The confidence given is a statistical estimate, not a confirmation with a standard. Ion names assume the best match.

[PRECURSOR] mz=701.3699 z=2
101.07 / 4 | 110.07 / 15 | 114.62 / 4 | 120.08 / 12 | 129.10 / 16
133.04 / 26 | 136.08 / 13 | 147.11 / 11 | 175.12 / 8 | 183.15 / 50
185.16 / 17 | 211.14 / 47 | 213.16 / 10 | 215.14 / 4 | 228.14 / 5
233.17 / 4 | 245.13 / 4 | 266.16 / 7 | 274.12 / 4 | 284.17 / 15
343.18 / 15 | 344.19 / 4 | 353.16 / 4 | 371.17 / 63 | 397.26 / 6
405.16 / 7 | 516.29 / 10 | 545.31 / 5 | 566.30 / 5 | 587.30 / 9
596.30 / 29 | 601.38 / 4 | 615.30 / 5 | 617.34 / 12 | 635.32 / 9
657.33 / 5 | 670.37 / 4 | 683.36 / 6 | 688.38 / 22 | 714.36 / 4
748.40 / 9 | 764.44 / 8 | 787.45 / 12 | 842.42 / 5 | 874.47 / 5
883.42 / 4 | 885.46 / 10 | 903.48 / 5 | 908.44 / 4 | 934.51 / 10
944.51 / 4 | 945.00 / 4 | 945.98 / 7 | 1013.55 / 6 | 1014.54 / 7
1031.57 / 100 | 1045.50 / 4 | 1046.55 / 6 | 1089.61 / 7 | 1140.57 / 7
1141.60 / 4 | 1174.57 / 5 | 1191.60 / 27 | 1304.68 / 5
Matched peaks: 110.07 (imm H); 120.08 (imm F); 129.10 (y1-H2O+); 133.04 (imm C(cam)); 136.08 (imm Y); 147.11 (y1+); 183.15 (a2+); 211.14 (b2+); 228.14 (int VAG); 245.13 (int PF); 266.16 (y2-H2O+); 274.12 (int LC[Carbamidomethyl]); 284.17 (y2+); 343.18 (a3+); 353.16 (b3-H2O+); 371.17 (b3+); 397.26 (y3+); 405.16 (int C[Carbamidomethyl]PF); 516.29 (y9++); 587.30 (a5+); 596.30 (y10++); 615.30 (b5+); 617.34 (y5+); 635.32 (int PFVAGY); 688.38 (y6+); 714.36 (b6+); 787.45 (y7+); 842.42 (b8+); 934.51 (y8+); 1014.54 (y9-NH3+); 1031.57 (y9+); 1174.57 (y10-NH3+); 1191.60 (y10+); 1304.68 (y11+)
Suggested sequence: PLC[Carbamidomethyl]PFVAGYIHK
ID confidence: very strong, 99%
Formula: C67H100N16O15S
Theoretical neutral mass: 1400.7275 Da
Share of listed intensity explained: 77%
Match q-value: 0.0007
Peptide ends: one end was not made by the enzyme
Residues the ladder does not order: none

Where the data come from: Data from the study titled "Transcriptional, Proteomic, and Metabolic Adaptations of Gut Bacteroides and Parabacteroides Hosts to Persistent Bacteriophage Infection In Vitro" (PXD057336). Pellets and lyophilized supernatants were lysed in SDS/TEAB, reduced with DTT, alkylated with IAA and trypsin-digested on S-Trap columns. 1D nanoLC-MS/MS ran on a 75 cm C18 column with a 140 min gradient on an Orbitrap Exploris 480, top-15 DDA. Cleaved with trypsin. Instrument: Orbitrap Exploris 480; fragmentation: HCD.